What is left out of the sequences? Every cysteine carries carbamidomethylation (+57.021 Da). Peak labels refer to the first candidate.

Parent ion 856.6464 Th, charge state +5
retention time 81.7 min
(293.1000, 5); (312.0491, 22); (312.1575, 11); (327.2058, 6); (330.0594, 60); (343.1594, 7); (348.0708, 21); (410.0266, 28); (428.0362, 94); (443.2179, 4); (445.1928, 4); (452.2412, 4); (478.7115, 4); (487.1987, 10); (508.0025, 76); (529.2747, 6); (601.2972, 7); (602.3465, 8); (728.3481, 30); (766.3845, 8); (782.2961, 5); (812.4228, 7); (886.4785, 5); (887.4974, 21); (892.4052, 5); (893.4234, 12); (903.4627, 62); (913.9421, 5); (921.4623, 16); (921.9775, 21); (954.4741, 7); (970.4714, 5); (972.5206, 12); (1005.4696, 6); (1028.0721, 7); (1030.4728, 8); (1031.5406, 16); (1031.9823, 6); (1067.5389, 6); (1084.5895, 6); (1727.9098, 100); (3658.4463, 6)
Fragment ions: 1727.9098 y_16; 903.4627 y_8; 728.3481 b_7; 1031.5406 y_9; 921.4623 y_17^2+; 766.3845 y_14^2+; 343.1594 int. GVDA; 443.2179 y_8-H2O^2+
Likeliest peptide: GDVSQQLQQVQNFIGQGVDAIIVNPVDTNAVKPIMDQATK
Posterior probability: 60%
Other candidates: none
Neutral mass: 4278.196 Da

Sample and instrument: The protein sample was treated with trypsin for digestion.